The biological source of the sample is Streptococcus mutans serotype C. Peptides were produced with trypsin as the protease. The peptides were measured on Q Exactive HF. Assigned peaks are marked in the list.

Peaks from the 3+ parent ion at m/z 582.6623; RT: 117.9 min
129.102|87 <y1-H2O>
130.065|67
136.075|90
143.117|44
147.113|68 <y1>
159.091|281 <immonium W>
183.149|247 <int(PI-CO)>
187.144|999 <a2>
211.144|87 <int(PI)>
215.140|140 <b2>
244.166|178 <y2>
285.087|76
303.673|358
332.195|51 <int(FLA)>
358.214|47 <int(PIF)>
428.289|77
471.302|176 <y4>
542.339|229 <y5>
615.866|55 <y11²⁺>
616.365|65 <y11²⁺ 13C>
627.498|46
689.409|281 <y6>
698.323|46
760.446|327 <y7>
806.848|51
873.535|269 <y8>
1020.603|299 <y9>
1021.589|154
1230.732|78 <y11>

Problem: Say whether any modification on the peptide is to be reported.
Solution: Nope.

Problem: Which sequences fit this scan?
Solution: TLWDPIFLAFAARPK - near certain